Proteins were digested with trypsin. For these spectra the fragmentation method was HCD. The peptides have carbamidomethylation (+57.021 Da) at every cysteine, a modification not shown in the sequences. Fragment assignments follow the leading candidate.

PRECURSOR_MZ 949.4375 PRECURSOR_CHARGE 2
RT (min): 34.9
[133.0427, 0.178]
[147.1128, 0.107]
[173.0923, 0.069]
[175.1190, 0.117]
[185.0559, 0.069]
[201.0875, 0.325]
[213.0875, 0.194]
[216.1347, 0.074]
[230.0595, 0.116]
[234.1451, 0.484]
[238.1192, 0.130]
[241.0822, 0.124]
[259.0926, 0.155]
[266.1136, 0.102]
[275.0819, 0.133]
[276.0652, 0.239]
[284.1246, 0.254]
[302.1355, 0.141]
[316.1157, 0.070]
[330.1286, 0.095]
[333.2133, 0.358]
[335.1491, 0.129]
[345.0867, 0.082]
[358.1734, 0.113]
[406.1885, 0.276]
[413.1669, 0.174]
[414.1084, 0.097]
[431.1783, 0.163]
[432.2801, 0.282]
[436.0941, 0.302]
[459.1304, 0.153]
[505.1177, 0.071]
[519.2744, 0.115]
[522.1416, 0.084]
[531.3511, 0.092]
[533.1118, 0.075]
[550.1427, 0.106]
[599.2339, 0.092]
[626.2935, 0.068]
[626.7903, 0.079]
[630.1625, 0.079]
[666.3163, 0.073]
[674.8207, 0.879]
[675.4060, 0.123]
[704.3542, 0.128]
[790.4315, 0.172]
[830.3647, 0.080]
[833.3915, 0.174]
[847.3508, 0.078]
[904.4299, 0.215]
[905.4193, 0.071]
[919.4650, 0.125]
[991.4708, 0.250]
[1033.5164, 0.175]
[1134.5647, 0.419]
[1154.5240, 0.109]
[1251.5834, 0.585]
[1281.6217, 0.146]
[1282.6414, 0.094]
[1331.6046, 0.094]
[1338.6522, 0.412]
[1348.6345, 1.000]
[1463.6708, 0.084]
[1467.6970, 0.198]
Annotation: 147.1128 [y1 +K]; 234.1451 [y2 +S]; 333.2133 [y3 +V]; 432.2801 [y4 +V]; 531.3511 [y5 +V]; 675.4060 [y7 +GS]; 790.4315 [y8 +D]; 919.4650 [y9 +E]; 1033.5164 [y10 +N]; 1134.5647 [y11 +T]; 1281.6217 [y12 +F]; 1338.6522 [y13 +G]; 1467.6970 [y14 +E]; 302.1355 [b3 +ETA]; 431.1783 [b4 +E]; 216.1347 [y2-H2O]; 213.0875 [b2-H2O]; 284.1246 [b3-H2O]; 413.1669 [b4-H2O]; 599.2339 [b6-H2O]; 847.3508 [b8-H2O]; 316.1157 [EEG internal]; 330.1286 [AEE internal]
First choice: ETAEEGFTNEDGSVVVSK
How sure: almost certain
PTMs: none; Bonds covered: 14 of 17; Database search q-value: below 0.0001; Measured neutral mass: 1896.860 Da
Likely interfering peptide: CDCNPPYSAENAIACR/2 at m/z 949.39, with 175.1190 [y1]; 276.0652 [b2]; 335.1491 [y2]; 406.1885 [y3]; 436.0941 [b3]; 519.2744 [y4]; 550.1427 [b4]; 704.3542 [y6]; 833.3915 [y7]; 904.4299 [y8]; 1154.5240 [y10]; 1251.5834 [y11]; 1348.6345 [y12]